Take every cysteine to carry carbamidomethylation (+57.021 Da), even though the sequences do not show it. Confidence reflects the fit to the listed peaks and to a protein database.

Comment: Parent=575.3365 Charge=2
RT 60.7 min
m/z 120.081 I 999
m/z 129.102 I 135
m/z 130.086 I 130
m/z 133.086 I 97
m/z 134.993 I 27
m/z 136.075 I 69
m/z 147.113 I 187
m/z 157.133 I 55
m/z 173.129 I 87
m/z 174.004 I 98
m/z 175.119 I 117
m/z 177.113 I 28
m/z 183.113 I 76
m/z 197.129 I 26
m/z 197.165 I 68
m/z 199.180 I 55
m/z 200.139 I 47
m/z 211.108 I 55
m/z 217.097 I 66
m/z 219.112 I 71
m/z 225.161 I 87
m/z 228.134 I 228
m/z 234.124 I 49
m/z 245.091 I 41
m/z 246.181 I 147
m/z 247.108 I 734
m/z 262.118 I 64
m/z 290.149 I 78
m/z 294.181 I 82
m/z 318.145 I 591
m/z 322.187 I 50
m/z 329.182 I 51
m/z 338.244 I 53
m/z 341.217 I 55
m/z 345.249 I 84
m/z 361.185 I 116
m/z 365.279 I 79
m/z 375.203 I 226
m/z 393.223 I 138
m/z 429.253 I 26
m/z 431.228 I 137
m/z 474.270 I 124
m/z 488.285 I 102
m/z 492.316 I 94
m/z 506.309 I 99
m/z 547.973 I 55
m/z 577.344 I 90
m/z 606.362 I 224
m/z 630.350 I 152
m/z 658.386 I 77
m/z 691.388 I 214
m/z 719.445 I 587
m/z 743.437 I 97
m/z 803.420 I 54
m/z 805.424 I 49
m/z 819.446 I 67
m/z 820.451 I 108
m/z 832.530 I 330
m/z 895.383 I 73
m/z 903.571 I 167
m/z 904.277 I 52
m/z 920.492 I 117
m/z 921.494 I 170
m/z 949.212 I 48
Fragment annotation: 120.081: imm(F); 247.108: b2; 318.145: b3; 719.445: y6; 832.530: y7; 375.203: LNF internal; 606.362: y5; 147.113: y1; 903.571: y8; 246.181: y2; 431.228: b4; 129.102: y1-H2O; 130.086: y1-NH3; 474.270: LNFV internal; 361.185: NFV internal; 488.285: LLNF internal; 492.316: y4; 345.249: y3; 290.149: a3; 219.112: a2; 262.118: NF internal; 341.217: LLN internal; 234.124: NF-CO internal; 805.424: b7
Call: (+42.01)-GFALLNFVVK
Estimated probability: 0.99
Mods: acetylation on the N-terminus; Elemental formula: C57H88N12O13; Error: -0.8 ppm; Intensity explained: 63%; Backbone bonds with an ion: 8 of 9; From protein: Procollagen-lysine,2-oxoglutarate 5-dioxygenase 2 (PLOD2, O00469); Precursor neutral mass: 1148.658 Da
Probable co-eluting peptide: LNTQNAIAFR [z=2] - 175.119: y1; 228.134: b2; 322.187: y2; 329.182: b3; 393.223: y3; 506.309: y4; 577.344: y5; 691.388: y6; 819.446: y7; 920.492: y8

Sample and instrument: The sample derives from Homo sapiens. The proteins were cleaved with trypsin. Fragmentation by HCD.